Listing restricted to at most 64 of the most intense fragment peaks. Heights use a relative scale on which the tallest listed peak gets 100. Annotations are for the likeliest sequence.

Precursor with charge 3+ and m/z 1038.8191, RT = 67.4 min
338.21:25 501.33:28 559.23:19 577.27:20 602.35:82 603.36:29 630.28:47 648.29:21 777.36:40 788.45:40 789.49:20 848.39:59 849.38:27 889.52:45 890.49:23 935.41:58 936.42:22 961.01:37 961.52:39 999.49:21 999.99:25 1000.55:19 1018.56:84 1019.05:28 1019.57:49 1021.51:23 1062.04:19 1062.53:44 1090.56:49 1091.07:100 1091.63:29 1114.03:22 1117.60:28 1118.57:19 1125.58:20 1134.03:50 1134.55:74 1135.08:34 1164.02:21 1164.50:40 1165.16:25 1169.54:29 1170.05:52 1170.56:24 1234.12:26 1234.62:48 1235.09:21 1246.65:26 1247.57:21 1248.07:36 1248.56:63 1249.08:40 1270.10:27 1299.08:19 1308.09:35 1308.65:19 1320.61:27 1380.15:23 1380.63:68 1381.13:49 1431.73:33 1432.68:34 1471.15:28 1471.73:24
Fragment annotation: 338.21: y2 +YR; 501.33: y3 +Y; 602.35: y4 +T; 788.45: y6 +SV; 889.52: y7 +T; 1018.56: y8 +E; 1117.60: y9 +V; 1246.65: y10 +E; 1431.73: y12 +GQ; 961.01: y14 2+ +GK(tmtpro); 1062.53: y16 2+ +SD; 1090.56: y17 2+ +G; 1134.55: y18 2+ +S; 1170.05: y19 2+ +A; 1234.12: y20 2+ +E; 1270.10: y21 2+ +A; 1320.61: y22 2+ +T; 577.27: b6; 648.29: b7 +A; 777.36: b8 +E; 848.39: b9 +A; 935.41: b10 +S; 999.49: b18 2+; 1164.50: b21 2+ +VET; 1308.09: b24 2+ +SVT; 1471.15: b26 2+ +YY; 630.28: b7-H2O; 1380.15: b25-H2O 2+; 559.23: b6-H2O or y9 2+; 603.36: y4 iso1; 789.49: y6 iso1; 849.38: b9 iso1; 890.49: y7 iso1; 936.42: b10 iso1; 1118.57: y9 iso1; 1247.57: y10 iso1; 1432.68: y12 iso1
Sequence: (ac)-SGSMATAEASGSDGK(tmtpro)GQEVETSVTYYR, probability 99%
Elemental formula: C123[13C]7H205N33[15N]2O51S | Mass error: -2.1 ppm | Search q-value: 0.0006 | Protein match: Cytochrome b5 type B (CYB5B, O43169) | Residues: 2-28 | Observed mass: 3113.435 Da | Order taken from the database: S1-A5, S12-D13, G14-K15, G16-Q17, S22-V23

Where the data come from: The sample is from Homo sapiens. Ramos cells treated with competitors (50 µM, 3 h) then alkyne probes (10 µM, 1 h); lysate click-conjugated to biotin-azide, streptavidin-enriched, on-bead trypsin digest, TMT labelled, fractionated; C18 nanoLC, Orbitrap MS3-based TMT quantification. The digest was prepared with trypsin. The fragments were produced by CID. Low-resolution MS/MS; allow 0.5 m/z on fragment masses.